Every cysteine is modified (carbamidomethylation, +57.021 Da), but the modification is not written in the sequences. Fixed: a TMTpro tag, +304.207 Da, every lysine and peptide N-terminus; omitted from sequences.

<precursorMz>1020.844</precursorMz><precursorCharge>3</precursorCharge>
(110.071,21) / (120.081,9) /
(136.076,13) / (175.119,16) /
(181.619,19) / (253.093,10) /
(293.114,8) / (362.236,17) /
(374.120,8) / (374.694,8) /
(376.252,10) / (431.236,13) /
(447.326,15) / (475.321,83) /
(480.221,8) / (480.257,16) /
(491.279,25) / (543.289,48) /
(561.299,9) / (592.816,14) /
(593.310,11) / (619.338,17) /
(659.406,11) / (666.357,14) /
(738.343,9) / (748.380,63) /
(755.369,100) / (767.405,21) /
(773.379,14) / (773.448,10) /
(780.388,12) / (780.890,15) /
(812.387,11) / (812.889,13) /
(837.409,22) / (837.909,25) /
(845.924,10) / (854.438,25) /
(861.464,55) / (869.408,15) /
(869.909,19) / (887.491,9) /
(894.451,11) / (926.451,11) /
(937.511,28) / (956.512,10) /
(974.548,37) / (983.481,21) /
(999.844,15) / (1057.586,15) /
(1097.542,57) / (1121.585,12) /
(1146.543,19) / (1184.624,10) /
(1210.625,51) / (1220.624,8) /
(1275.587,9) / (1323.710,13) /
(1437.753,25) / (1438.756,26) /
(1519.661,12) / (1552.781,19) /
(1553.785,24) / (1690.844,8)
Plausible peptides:
1. ADQELLM(+15.99)YSHDNIICGITSVAFSR (0.99)
Mods: oxidation on M7
Molecular formula: C126[13C]7H211N33[15N]2O43S2
Explained intensity: 50%
Cleavages seen: 17 of 23
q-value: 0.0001
Source protein: Guanine nucleotide-binding protein G(I)/G(S)/G(T) subunit beta-2 (Gnb2, P62880)
Location: 257-280
Precursor neutral mass: 3059.510 Da
Residues whose order the peaks leave open: Y8-H10, G16-I17, S19-V20, A21-S23
Peak assignments:
mz,ion
175.119,y1
480.257,y4
666.357,y6
767.405,y7
937.511,y9
1097.542,y10
1210.625,y11
1323.710,y12
1437.753,y13
1552.781,y14
376.252,b1
491.279,b2
619.338,b3
748.380,b4
861.464,b5
974.548,b6
1121.585,b7
812.387,b11²⁺
869.408,b12²⁺
1057.586,b7-CH4SO
253.093,HD internal
480.221,HDNI internal
110.071,imm H
120.081,imm F
136.076,imm Y
812.889,b11²⁺ M+1
869.909,b12²⁺ M+1
1438.756,y13 M+1
1553.785,y14 M+1

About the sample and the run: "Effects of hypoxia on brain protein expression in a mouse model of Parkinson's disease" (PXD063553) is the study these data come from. Derived from Mus musculus. The study tests whether chronic continuous hypoxia (11% oxygen) prevents neurodegeneration in a mouse Parkinson's disease model made by intrastriatal injection of alpha-synuclein preformed fibrils, with alpha-synuclein monomer as the control. Substantia nigra proteomes and phosphoproteomes from four groups (monomer or fibril injection, each under normoxia or hypoxia) were quantified by TMTpro multiplexing. Experimental condition: strain: C57BL/6J; material: substantia nigra; extract: phosphopeptide enrichment (Fe-NTA); method: TMTpro multiplex, Orbitrap LC-MS/MS; mixed conditions: alpha-synuclein monomer or preformed fibril injection, normoxia (21% oxygen) or hypoxia (11% oxygen). Enzyme: trypsin. Dissociation method: HCD.